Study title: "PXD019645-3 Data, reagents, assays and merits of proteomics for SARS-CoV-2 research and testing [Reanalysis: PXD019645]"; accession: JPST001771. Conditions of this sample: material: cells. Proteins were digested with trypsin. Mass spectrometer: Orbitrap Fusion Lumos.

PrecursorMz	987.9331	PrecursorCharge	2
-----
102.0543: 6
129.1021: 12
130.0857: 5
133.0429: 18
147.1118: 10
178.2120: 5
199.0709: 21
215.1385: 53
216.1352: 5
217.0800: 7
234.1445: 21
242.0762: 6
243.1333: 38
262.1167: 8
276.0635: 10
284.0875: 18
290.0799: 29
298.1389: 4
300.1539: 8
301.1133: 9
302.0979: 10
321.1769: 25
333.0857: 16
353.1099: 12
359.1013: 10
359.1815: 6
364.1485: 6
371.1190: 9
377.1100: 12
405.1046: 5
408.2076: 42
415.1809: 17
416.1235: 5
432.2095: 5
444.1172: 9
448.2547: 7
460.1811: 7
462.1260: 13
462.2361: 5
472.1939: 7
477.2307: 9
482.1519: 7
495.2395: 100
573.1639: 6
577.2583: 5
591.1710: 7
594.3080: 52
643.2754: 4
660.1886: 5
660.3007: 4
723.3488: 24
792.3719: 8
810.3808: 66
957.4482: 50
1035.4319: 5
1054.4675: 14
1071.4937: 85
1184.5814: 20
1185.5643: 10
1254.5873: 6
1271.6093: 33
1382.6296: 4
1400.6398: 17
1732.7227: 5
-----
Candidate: IEGDC[Carbamidomethyl]ESLNFSEVSSSSK (confident)
Formula: C80H127N21O35S | Calculated monoisotopic mass: 1973.8524 Da | Error: -0.4 ppm | Intensity explained: 87% | Cleavages seen: 16 of 17 | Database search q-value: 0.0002 | Residues whose order the peaks leave open: I1-E2
Annotated peaks: 102.0543 imm(E); 129.1021 y1-H2O; 130.0857 y1-NH3; 133.0429 imm(C(cam)); 147.1118 y1; 199.0709 internal ES-H2O; 215.1385 a2; 216.1352 y2-H2O; 217.0800 internal ES; 234.1445 y2; 243.1333 b2; 262.1167 internal NF; 276.0635 internal DC[Carbamidomethyl]; 284.0875 internal EGD-H2O; 290.0799 internal C[Carbamidomethyl]E; 300.1539 b3; 302.0979 internal EGD; 321.1769 y3; 333.0857 internal GDC[Carbamidomethyl]; 359.1013 internal C[Carbamidomethyl]ES-H2O; 364.1485 internal FSE; 377.1100 internal C[Carbamidomethyl]ES; 405.1046 internal DC[Carbamidomethyl]E; 408.2076 y4; 415.1809 b4; 462.1260 internal EGDC[Carbamidomethyl]; 462.2361 internal SLNF; 477.2307 y5-H2O; 495.2395 y5; 594.3080 y6; 723.3488 y7; 792.3719 y8-H2O; 810.3808 y8; 957.4482 y9; 1054.4675 y10-NH3; 1071.4937 y10; 1184.5814 y11; 1254.5873 y12-NH3; 1271.6093 y12; 1382.6296 y13-H2O; 1400.6398 y13; 1732.7227 y16